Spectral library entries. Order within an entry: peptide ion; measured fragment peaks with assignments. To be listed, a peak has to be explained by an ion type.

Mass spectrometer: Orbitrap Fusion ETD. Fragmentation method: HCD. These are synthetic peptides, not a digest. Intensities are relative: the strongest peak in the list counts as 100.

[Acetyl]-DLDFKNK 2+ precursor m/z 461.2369
120.081 20 immonium F
129.102 100 y1-H2O+
130.049 11 a1+
130.086 18 y1-NH3+
147.113 32 y1+
158.045 13 b1+
201.123 20 int. LD-CO
229.118 25 int. LD
244.128 5 y2-NH3+
261.156 33 y2+
268.662 11 y4++
271.128 14 b2+
276.171 14 int. FK
326.174 9 y5++
373.712 4 y6-H2O++
382.718 52 y6++
386.156 9 b3+
389.251 15 y3+
391.199 6 int. DFK
505.238 6 int. DFKN
518.310 6 y4-H2O+
519.296 8 y4-NH3+
536.320 43 y4+
633.331 9 y5-H2O+
634.323 12 y5-NH3+
651.346 69 y5+
764.433 15 y6+
Estimated confidence: 0.90

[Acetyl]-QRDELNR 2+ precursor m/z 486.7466
112.087 10 immonium R-NH3
143.081 12 a1+
158.093 10 y1-NH3+
171.076 37 b1+
175.119 50 y1+
272.135 11 y2-NH3+
289.162 12 y2+
327.176 11 b2+
393.199 15 y6-NH3++
401.713 6 y6++
402.246 29 y3+
425.176 2 b3-NH3+
442.204 32 b3+
477.741 58 p-H2O++
478.235 100 p-NH3++
513.279 3 y4-H2O+
514.263 2 y4-NH3+
531.287 37 y4+
543.255 7 a4+
554.219 5 b4-NH3+
571.246 42 b4+
628.310 9 y5-H2O+
629.291 6 y5-NH3+
646.315 33 y5+
656.331 3 a5+
666.321 2 b5-H2O+
684.330 29 b5+
781.348 2 b6-NH3+
785.390 35 y6-NH3+
798.374 44 b6+
Estimated confidence: 0.90